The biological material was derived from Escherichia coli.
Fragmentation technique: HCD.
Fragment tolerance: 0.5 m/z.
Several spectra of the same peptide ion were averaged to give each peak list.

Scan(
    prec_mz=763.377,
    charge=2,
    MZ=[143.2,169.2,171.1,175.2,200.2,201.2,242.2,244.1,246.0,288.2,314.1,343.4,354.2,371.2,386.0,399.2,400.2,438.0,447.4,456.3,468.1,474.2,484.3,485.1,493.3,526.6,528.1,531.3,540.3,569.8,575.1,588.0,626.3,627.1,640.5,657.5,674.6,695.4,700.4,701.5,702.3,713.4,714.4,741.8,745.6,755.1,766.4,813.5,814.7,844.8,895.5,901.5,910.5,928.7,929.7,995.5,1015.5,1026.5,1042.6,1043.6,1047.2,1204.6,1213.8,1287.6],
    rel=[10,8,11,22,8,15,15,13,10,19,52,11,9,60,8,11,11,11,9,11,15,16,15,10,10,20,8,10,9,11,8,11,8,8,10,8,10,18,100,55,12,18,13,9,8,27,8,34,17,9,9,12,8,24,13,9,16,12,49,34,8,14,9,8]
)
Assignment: Q[Gln->pyro-Glu]AMGLNDLPEWLR 99%
Calculated monoisotopic mass: 1524.7395 Da
Species: Escherichia coli
Order not fixed by the main ion series: Q1-M3, P9-E10
Peak annotations:
175.2: y1+
288.2: y2+
314.1: b3+
354.2: b4-NH3+
371.2: b4+
456.3: a5+ or y3-H2O+
474.2: y3+
484.3: b5+
695.4: b7-H2O+
700.4: y5+
701.5: y5+ isotope
713.4: b7+
813.5: y6+
814.7: y6+ isotope
895.5: a9+
910.5: y7-H2O+
928.7: y7+
929.7: y7+ isotope
1042.6: y8+
1043.6: y8+ isotope